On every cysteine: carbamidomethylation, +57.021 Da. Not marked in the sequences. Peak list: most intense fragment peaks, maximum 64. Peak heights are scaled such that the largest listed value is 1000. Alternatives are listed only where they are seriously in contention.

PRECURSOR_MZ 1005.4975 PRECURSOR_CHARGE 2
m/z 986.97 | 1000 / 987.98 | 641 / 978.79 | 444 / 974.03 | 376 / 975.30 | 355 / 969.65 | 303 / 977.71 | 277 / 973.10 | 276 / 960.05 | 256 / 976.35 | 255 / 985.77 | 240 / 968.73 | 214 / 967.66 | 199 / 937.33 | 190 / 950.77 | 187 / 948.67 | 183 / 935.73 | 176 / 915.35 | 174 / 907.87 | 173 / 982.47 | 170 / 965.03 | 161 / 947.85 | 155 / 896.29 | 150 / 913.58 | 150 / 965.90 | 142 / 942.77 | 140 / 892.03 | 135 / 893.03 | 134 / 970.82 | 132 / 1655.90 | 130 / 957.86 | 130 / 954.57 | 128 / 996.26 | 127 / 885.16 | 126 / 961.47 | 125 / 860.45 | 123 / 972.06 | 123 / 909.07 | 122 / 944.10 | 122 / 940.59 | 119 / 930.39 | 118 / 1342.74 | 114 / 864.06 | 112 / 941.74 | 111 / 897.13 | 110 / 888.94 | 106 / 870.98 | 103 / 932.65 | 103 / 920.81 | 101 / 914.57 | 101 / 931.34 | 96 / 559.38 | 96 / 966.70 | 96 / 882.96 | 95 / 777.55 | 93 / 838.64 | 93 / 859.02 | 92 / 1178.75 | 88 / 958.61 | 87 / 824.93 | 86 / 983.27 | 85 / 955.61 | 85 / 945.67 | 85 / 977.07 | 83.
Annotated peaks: 559.38 -> y5-H2O | 864.06 -> y15^2+ | 930.39 -> b9 | 1342.74 -> y11 | 1655.90 -> y14
Proposed peptide: LGIANAQM(ox)DFQVEVTTEK
Confidence in the match: 0.90
Modified residues: oxidation on M8
Chemical formula: C86H140N22O31S
Calculated mass: 2008.9776 Da
Precursor error: +1.4 ppm
Intensity explained: 5%
Backbone bonds with an ion: 4 of 17
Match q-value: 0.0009
Source protein: Inter-alpha-trypsin inhibitor heavy chain H3 (ITIH3, Q06033)
Protein positions: 713-730
Protein's organism: Homo sapiens
Order not fixed by the main ion series: L1-I3, N5-Q7, M8-D9, F10-K18

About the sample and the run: Recorded for this sample: organism: Homo sapiens; material: aortic valve tissue extracellular vesicles. Cleavage enzyme: trypsin. Spectra from Orbitrap Fusion Lumos, fragmentation method CID. Fragment tolerance: 0.5 m/z.